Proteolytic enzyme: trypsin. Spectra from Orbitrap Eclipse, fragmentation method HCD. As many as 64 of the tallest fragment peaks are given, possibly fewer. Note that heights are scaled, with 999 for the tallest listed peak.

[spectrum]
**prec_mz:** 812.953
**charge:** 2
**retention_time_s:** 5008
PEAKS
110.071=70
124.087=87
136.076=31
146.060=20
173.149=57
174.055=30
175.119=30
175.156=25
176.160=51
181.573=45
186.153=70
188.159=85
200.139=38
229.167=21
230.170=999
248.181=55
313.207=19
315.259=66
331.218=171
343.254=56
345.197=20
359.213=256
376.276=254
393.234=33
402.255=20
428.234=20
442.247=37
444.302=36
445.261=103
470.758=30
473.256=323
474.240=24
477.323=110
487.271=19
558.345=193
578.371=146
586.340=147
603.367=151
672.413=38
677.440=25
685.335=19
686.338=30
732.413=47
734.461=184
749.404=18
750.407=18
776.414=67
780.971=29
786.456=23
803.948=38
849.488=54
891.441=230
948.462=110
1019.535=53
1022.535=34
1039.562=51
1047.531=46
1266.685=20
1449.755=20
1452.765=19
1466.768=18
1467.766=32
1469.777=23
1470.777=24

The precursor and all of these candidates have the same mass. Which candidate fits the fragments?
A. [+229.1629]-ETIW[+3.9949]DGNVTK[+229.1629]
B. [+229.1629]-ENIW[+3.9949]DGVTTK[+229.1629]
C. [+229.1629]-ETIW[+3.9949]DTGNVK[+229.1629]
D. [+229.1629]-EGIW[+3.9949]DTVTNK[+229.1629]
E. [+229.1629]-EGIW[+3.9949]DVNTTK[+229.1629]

The answer is B, [+229.1629]-ENIW[+3.9949]DGVTTK[+229.1629]. Ion matches (b and y): 4 for A, 15 for B, 3 for C, 3 for D and 6 for E.

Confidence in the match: 90%
Annotation: [(376.276, "y1 +K[+229.1629]"), (477.323, "y2 +T"), (578.371, "y3 +T"), (677.440, "y4 +V"), (734.461, "y5 +G"), (849.488, "y6 +D"), (1039.562, "y7 +W[+3.9949]"), (1266.685, "y9 +NI"), (359.213, "b1 +[+229.1629]-E"), (473.256, "b2 +N"), (586.340, "b3 +I"), (776.414, "b4 +W[+3.9949]"), (891.441, "b5 +D"), (948.462, "b6 +G"), (1047.531, "b7 +V"), (1022.535, "y7-NH3"), (331.218, "a1"), (445.261, "a2"), (558.345, "a3"), (1019.535, "a7"), (803.948, "precursor-H2O 2+"), (230.170, "intact tag")]